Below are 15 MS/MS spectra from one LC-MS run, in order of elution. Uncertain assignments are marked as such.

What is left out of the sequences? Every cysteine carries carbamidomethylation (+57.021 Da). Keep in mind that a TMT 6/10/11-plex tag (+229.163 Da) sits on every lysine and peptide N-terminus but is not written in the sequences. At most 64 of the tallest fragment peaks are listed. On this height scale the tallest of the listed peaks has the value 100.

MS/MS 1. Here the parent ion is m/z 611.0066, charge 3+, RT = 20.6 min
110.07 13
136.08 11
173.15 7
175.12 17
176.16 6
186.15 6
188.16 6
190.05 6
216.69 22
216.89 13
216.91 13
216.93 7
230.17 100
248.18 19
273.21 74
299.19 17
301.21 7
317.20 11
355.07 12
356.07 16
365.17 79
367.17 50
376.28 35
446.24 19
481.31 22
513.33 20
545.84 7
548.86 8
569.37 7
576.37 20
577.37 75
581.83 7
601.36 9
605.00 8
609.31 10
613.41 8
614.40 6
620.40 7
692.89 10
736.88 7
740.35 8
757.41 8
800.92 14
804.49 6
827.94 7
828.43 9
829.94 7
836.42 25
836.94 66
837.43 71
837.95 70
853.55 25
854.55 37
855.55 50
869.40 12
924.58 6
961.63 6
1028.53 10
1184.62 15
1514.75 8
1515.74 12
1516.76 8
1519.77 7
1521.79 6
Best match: SEYMEGGNKK selected as M+1 70% or none of these 30%
Fragment ions:
- y1, 376.28
- y5, 961.63
- y5²⁺, 481.31
- y6²⁺, 545.84
- y8²⁺, 692.89
- y9²⁺, 757.41
- b1, 317.20
- b2, 446.24
- b3, 609.31
- b4, 740.35
- b5, 869.40
- precursor-NH3³⁺, 605.00
- imm. Y, 136.08
- tag ion, 230.17

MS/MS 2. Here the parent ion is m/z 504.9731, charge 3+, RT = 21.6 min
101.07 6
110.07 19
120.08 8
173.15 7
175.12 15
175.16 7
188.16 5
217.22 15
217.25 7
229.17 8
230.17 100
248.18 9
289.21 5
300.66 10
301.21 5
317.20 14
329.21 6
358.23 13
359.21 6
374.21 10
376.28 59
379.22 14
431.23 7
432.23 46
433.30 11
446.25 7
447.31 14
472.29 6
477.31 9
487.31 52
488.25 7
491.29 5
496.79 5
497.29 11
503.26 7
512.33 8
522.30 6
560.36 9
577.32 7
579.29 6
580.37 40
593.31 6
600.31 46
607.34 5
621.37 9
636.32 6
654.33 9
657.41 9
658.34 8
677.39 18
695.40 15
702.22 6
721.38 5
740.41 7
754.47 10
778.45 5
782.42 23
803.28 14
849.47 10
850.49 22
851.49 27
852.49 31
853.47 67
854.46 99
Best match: EELRPPPSK selected as M+2 75% or none of these 25%
Fragment ions:
- y1, 376.28
- y3, 560.36
- y4, 657.41
- y4²⁺, 329.21
- y5, 754.47
- y7²⁺, 512.33
- b1, 359.21
- b2, 488.25
- b4²⁺, 379.22
- b4-NH3, 740.41
- tag ion, 230.17

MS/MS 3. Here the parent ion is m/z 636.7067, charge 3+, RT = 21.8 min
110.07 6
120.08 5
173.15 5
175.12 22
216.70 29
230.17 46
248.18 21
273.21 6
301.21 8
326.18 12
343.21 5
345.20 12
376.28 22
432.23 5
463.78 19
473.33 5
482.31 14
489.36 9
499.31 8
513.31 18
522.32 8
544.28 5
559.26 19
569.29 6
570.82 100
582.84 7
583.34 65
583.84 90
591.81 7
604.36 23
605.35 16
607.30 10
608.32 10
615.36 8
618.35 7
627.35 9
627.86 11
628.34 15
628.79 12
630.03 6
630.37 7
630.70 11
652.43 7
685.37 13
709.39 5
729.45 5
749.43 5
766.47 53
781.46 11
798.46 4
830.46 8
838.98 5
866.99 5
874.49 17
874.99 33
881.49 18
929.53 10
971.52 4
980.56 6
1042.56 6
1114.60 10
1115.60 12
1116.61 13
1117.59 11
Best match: DSHKVDNYLK selected as M+2 99%
Chemical formula: C77[13C]12H143N18[15N]3O24 | Bonds covered: 9 of 9
Fragment ions:
- y1, 376.28
- y2, 489.36
- y3, 652.43
- y4, 766.47
- y5, 881.49
- y6, 980.56
- y9²⁺, 781.46
- b1, 345.20
- b2, 432.23
- b3, 569.29
- b4²⁺, 463.78
- b5²⁺, 513.31
- b6²⁺, 570.82
- b7²⁺, 627.86
- b8²⁺, 709.39
- y4-NH3, 749.43
- precursor-H2O³⁺, 630.03
- precursor-NH3³⁺, 630.37
- imm. H, 110.07
- tag ion, 230.17
- precursor-NH3³⁺+i, 630.70

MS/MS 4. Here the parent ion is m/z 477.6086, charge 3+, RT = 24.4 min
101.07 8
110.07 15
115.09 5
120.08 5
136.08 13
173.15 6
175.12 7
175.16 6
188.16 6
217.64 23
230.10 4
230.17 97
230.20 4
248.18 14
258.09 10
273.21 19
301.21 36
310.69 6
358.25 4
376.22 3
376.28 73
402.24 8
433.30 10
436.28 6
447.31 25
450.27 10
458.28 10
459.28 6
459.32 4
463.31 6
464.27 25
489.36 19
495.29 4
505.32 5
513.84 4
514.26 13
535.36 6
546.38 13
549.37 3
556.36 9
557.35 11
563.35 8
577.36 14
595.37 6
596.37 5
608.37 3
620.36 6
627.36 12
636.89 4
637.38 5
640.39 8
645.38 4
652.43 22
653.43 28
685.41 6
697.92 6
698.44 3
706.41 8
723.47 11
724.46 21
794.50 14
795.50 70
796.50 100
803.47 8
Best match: M[Oxidation]HLPCVAK selected as M+1 98%
Chemical formula: C57[13C]8H110N14[15N]2O15S2 | Bonds covered: 6 of 7
Fragment ions:
- y1, 376.28
- y2, 447.31
- y3, 546.38
- y4, 706.41
- y5, 803.47
- y5²⁺, 402.24
- b2, 514.26
- y6-NH3²⁺, 450.27
- b3-CH4SO, 563.35
- imm. H, 110.07
- tag ion, 230.17

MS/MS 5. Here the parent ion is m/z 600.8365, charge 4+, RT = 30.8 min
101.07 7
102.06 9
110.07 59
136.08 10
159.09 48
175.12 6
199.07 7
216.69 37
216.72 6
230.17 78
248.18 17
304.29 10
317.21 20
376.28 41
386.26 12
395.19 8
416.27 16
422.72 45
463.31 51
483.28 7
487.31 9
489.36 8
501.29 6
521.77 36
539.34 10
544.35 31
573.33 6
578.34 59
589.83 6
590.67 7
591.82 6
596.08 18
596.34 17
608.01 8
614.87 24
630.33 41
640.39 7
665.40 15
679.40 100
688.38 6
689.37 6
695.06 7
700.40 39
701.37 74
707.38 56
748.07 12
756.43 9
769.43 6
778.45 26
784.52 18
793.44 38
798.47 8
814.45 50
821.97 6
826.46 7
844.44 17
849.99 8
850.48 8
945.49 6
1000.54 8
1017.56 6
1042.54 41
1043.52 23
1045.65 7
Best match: SPSEALWKPTHEDSK selected as M+1 99%
Chemical formula: C99[13C]12H174N23[15N]3O32 | Bonds covered: 13 of 14
Fragment ions:
- y1, 376.28
- y2, 463.31
- y3, 578.34
- y4, 707.38
- y5, 844.44
- y5²⁺, 422.72
- y6, 945.49
- y7, 1042.54
- y7²⁺, 521.77
- y8²⁺, 700.40
- y9²⁺, 793.44
- y10²⁺, 849.99
- y11³⁺, 590.67
- b1, 317.21
- b3, 501.29
- b4, 630.33
- b5, 701.37
- b6, 814.45
- b7, 1000.54
- b8²⁺, 679.40
- b10²⁺, 778.45
- b12³⁺, 608.01
- y4-H2O, 689.37
- b3-H2O, 483.28
- a2, 386.26
- precursor-H2O⁴⁺, 596.08
- precursor-NH3⁴⁺, 596.34
- int WK, 544.35
- imm. E, 102.06
- imm. H, 110.07
- imm. W, 159.09
- tag ion, 230.17

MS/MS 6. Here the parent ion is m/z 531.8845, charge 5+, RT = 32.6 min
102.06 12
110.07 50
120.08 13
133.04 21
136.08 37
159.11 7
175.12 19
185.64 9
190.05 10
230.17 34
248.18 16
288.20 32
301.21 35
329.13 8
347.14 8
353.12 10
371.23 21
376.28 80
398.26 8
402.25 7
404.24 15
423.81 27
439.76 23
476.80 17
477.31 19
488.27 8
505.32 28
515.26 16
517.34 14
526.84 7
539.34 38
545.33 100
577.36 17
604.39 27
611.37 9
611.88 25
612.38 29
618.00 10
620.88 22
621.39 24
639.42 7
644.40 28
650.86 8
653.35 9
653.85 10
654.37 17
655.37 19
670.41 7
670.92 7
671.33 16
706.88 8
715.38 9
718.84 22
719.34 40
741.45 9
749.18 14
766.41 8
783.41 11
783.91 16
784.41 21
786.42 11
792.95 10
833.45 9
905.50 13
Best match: APFVCSVVHEGLHN[Deamidated]HHVEK 95%
Chemical formula: C113[13C]8H185N31[15N]2O32S | Precursor error: +2.6 ppm | Bonds covered: 15 of 18
Fragment ions:
- y1, 376.28
- y2, 505.32
- y3, 604.39
- y4, 741.45
- y4²⁺, 371.23
- y5²⁺, 439.76
- y9²⁺, 650.86
- y10²⁺, 715.38
- y11²⁺, 783.91
- y12²⁺, 833.45
- y14³⁺, 618.00
- y15³⁺, 671.33
- b1, 301.21
- b2, 398.26
- b3, 545.33
- b4, 644.40
- b11²⁺, 706.88
- y6-H2O²⁺, 488.27
- b5-H2O, 786.42
- a3, 517.34
- int VCS-H2O, 329.13
- int VCS, 347.14
- imm. E, 102.06
- imm. H, 110.07
- imm. F, 120.08
- imm. C(cam), 133.04
- tag ion, 230.17
- y11²⁺+i, 784.41

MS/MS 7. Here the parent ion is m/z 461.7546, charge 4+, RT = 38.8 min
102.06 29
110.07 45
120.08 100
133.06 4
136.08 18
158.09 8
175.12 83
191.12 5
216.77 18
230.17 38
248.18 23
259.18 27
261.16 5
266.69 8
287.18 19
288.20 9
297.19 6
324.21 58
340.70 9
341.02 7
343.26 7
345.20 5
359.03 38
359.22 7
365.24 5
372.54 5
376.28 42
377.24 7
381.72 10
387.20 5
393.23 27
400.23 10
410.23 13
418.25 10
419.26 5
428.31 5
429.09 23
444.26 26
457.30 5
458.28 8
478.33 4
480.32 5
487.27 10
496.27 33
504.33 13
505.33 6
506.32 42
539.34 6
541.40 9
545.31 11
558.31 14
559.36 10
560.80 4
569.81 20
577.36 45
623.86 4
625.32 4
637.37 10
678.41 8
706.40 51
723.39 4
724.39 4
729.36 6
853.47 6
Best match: YLAEFATGN[Deamidated]DRK 99%
Chemical formula: C77[13C]8H132N18[15N]2O25 | Precursor error: +0.6 ppm | Bonds covered: 10 of 11
Fragment ions:
- y1, 376.28
- y2²⁺, 266.69
- y3²⁺, 324.21
- y4²⁺, 381.72
- y5²⁺, 410.23
- y7²⁺, 496.27
- y8²⁺, 569.81
- b1, 393.23
- b2, 506.32
- b3, 577.36
- b4, 706.40
- b5, 853.47
- y7-H2O²⁺, 487.27
- y8-H2O²⁺, 560.80
- y9-H2O²⁺, 625.32
- a1, 365.24
- a2, 478.33
- a4, 678.41
- imm. E, 102.06
- imm. F, 120.08
- imm. Y, 136.08
- tag ion, 230.17

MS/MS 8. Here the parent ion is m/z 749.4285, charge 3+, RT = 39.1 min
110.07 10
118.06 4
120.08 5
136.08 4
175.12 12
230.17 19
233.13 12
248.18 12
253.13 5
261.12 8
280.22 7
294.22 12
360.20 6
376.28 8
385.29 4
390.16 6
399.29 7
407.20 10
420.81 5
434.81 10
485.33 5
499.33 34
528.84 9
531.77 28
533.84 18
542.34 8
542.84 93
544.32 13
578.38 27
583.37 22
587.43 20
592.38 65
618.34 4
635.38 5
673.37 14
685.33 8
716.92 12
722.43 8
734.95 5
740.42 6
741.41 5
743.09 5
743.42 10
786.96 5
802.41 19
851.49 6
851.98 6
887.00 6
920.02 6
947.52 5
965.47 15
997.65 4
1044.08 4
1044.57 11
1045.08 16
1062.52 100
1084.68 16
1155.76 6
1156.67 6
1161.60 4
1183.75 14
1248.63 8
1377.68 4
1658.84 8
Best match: KPLAESVPYEEALANR selected as M+1 99%
Chemical formula: C95[13C]8H167N23[15N]2O30 | Bonds covered: 13 of 15
Fragment ions:
- y1, 175.12
- y3, 360.20
- y5, 544.32
- y6, 673.37
- y7, 802.41
- y8, 965.47
- y9, 1062.52
- y9²⁺, 531.77
- y10, 1161.60
- y11, 1248.63
- y15, 1658.84
- b1, 587.43
- b1²⁺, 294.22
- b3²⁺, 399.29
- b4²⁺, 434.81
- b5, 997.65
- b5²⁺, 499.33
- b6, 1084.68
- b6²⁺, 542.84
- b7, 1183.75
- b7²⁺, 592.38
- b10²⁺, 786.96
- b11²⁺, 851.49
- b12²⁺, 887.00
- b6-H2O²⁺, 533.84
- b7-H2O²⁺, 583.37
- a7, 1155.76
- precursor-H2O³⁺, 743.09
- precursor-NH3³⁺, 743.42
- int PY-CO, 233.13
- int PY, 261.12
- int PYE, 390.16
- imm. Y, 136.08
- tag ion, 230.17

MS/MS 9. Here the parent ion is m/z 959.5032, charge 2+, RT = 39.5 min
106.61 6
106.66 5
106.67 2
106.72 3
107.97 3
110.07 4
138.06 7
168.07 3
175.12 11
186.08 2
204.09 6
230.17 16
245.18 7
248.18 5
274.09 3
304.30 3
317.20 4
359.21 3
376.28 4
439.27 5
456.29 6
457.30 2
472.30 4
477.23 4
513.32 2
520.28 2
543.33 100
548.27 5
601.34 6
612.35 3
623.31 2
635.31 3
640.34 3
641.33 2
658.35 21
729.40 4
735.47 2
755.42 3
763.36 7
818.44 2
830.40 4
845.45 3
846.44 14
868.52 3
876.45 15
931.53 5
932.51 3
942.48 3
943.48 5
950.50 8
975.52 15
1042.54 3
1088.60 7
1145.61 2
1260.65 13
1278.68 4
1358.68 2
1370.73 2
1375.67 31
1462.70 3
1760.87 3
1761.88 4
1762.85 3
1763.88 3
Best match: SCASQLVLGDN[Deamidated]SPALR 99%
Chemical formula: C77[13C]4H137N22[15N]O28S | Precursor error: +4.7 ppm | Bonds covered: 12 of 15
Fragment ions:
- y1, 175.12
- y4, 456.29
- y5, 543.33
- y6, 658.35
- y8, 830.40
- y9, 943.48
- y13, 1370.73
- b1, 317.20
- b2, 477.23
- b3, 548.27
- b4, 635.31
- b5, 763.36
- b6, 876.45
- b7, 975.52
- b8, 1088.60
- b10, 1260.65
- b11, 1375.67
- b12, 1462.70
- y4-NH3, 439.27
- y6-H2O, 640.34
- y6-NH3, 641.33
- a3, 520.28
- precursor-H2O²⁺, 950.50
- tag ion, 230.17

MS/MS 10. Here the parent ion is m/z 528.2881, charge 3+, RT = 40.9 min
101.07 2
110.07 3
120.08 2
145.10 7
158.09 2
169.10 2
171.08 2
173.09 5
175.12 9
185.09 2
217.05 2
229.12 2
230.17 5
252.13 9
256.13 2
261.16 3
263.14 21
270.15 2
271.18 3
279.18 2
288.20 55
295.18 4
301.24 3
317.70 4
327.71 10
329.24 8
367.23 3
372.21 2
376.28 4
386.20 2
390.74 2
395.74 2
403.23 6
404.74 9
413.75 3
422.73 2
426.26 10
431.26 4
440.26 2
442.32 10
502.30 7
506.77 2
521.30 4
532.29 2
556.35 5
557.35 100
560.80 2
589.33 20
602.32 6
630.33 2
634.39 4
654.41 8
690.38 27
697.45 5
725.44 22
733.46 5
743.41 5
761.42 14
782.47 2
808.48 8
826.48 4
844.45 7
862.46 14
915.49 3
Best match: GPHLVQSDGTVPF 75% or none of these 25%
Fragment ions:
- y2, 263.14
- b3, 521.30
- b3²⁺, 261.16
- b4, 634.39
- b4²⁺, 317.70
- b5, 733.46
- b5²⁺, 367.23
- b6²⁺, 431.26
- b8²⁺, 532.29
- b9²⁺, 560.80
- b10-H2O²⁺, 602.32
- imm. Q, 101.07
- imm. H, 110.07
- imm. F, 120.08
- tag ion, 230.17

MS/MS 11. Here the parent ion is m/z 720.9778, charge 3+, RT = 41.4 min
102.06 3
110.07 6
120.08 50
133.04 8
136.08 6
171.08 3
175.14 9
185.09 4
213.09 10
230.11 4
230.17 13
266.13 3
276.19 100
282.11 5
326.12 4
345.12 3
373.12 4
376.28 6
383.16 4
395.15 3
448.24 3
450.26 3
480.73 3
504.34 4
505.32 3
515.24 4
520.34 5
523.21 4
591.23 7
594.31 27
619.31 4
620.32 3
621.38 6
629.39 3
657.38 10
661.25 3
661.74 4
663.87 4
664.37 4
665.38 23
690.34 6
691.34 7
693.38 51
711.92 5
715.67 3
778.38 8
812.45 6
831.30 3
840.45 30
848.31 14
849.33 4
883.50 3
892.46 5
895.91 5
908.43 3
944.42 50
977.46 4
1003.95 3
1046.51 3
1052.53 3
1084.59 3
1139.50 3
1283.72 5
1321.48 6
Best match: GYSGVFPDCTPCHQCF 99%
Chemical formula: C91[13C]4H134N23[15N]O28S3 | Precursor error: +2.3 ppm | Bonds covered: 8 of 15
Fragment ions:
- y2, 326.12
- y4, 591.23
- y6, 848.31
- y10, 1321.48
- y10²⁺, 661.25
- b2, 450.26
- b4, 594.31
- b5, 693.38
- b6, 840.45
- b8, 1052.53
- y6-NH3, 831.30
- a5, 665.38
- a6, 812.45
- int PDC, 373.12
- int PCH, 395.15
- int PCHQ, 523.21
- imm. H, 110.07
- imm. F, 120.08
- imm. C(cam), 133.04
- imm. Y, 136.08
- tag ion, 230.17
- y10²⁺+i, 661.74

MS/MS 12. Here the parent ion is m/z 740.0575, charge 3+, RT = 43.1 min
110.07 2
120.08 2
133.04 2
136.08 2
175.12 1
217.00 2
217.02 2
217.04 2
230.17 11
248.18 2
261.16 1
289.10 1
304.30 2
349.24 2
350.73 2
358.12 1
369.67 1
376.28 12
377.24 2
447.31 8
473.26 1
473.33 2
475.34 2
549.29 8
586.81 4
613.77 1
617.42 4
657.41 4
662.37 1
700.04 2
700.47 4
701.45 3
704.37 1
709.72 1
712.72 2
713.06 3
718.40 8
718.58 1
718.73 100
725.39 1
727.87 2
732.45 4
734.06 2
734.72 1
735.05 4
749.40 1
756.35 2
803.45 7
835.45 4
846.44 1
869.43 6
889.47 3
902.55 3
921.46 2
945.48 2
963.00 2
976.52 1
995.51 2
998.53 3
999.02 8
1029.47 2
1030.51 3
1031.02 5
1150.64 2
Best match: DM[Oxidation]YTICQSAGLDGLAK selected as M+1 75% or none of these 25%
Fragment ions:
- y1, 376.28
- y2, 447.31
- y4, 617.42
- y5, 732.45
- y7, 902.55
- b4, 756.35
- b5, 869.43
- b6, 1029.47
- imm. C(cam), 133.04
- imm. Y, 136.08
- tag ion, 230.17

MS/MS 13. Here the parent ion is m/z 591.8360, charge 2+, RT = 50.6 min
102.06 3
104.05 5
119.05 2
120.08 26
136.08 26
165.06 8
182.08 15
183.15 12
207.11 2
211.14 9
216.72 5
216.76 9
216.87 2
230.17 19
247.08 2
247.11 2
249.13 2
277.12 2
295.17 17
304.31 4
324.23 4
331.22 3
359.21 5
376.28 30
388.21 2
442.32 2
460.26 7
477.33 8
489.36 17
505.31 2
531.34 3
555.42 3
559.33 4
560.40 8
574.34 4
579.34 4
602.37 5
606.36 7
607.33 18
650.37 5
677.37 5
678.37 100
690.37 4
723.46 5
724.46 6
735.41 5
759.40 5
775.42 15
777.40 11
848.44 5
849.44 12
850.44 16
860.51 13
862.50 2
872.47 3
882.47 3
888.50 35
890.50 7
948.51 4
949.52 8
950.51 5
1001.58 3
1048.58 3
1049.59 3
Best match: ETFAPILY 99%
Chemical formula: C55[13C]4H88N9[15N]O15 | Precursor error: +3.3 ppm | Bonds covered: 7 of 7
Fragment ions:
- y1, 182.08
- y2, 295.17
- y4, 505.31
- b1, 359.21
- b2, 460.26
- b3, 607.33
- b4, 678.37
- b5, 775.42
- b6, 888.50
- b7, 1001.58
- a1, 331.22
- a3, 579.34
- a4, 650.37
- a6, 860.51
- int PI-CO, 183.15
- int PI, 211.14
- int TF, 249.13
- int PIL, 324.23
- imm. E, 102.06
- imm. F, 120.08
- imm. Y, 136.08
- tag ion, 230.17

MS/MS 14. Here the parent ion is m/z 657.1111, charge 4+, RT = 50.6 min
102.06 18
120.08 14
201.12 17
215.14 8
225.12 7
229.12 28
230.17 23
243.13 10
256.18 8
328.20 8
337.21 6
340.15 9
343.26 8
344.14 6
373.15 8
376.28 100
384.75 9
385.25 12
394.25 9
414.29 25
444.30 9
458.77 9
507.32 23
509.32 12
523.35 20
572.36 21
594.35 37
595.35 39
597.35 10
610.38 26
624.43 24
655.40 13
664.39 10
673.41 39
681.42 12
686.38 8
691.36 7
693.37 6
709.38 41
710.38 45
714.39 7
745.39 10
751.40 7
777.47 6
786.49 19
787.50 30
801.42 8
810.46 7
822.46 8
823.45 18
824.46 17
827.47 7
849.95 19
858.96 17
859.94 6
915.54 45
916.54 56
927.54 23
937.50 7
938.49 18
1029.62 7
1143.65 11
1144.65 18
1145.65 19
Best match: LAPITSDPTEAAAVGAVEASFK and a sodium ion in place of a proton (+21.982 Da), position not fixed by the fragments 40% or none of these 60%
Fragment ions:
- y1, 376.28
- y2, 523.35
- y3, 610.38
- y4, 681.42
- y5, 810.46
- y14²⁺, 801.42
- y15²⁺, 849.95
- b1, 343.26
- b2, 414.29
- b4, 624.43
- b7, 927.54
- y4-NH3, 664.39
- y10-H2O²⁺, 595.35
- imm. E, 102.06
- imm. F, 120.08
- tag ion, 230.17

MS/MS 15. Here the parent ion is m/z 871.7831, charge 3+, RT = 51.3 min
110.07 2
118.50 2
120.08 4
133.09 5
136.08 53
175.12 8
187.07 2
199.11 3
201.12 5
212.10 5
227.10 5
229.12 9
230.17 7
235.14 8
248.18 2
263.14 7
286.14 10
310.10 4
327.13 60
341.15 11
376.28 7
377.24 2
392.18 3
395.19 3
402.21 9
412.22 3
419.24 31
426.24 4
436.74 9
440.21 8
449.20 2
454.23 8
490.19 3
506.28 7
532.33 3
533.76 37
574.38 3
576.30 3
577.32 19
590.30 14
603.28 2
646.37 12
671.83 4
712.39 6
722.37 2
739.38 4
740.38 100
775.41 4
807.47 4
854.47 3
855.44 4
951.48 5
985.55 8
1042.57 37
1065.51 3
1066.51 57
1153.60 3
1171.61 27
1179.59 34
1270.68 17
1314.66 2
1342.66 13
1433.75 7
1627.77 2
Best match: FEAYPNDLYVEGLPENIPFR selected as M+1 99%
Chemical formula: C120[13C]4H179N26[15N]O35 | Bonds covered: 17 of 19
Fragment ions:
- y1, 175.12
- y3, 419.24
- y4, 532.33
- y5, 646.37
- y6, 775.41
- y7²⁺, 436.74
- y8, 985.55
- y9, 1042.57
- y10, 1171.61
- y11, 1270.68
- y12, 1433.75
- b1, 377.24
- b2, 506.28
- b3, 577.32
- b4, 740.38
- b6, 951.48
- b7, 1066.51
- b8, 1179.59
- b9, 1342.66
- y3-NH3, 402.21
- y7-NH3, 855.44
- y10-H2O, 1153.60
- b4-H2O, 722.37
- a4, 712.39
- a9, 1314.66
- int EG, 187.07
- int PE-CO, 199.11
- int DL-CO, 201.12
- int PN, 212.10
- int PE, 227.10
- int DL, 229.12
- int YV-CO, 235.14
- int YV, 263.14
- int VEG, 286.14
- int PND, 327.13
- int PEN, 341.15
- int DLY, 392.18
- int PNDL, 440.21
- int YVEG, 449.20
- int LPEN, 454.23
- int YPND, 490.19
- int PNDLY, 603.28
- imm. F, 120.08
- imm. Y, 136.08
- tag ion, 230.17

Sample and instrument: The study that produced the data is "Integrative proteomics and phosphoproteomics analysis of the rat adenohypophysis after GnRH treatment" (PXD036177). The sample is from Rattus norvegicus. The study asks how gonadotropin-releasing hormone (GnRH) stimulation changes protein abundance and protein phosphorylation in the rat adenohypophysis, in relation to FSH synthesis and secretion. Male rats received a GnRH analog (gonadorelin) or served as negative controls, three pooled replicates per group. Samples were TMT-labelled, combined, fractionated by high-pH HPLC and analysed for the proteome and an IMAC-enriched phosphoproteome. Sample details: material: adenohypophysis; multiplexed conditions: negative control and GnRH (gonadorelin) treated. Proteins were cut into peptides with trypsin. The fragmentation method was HCD, and the measurements were made on Q Exactive HF.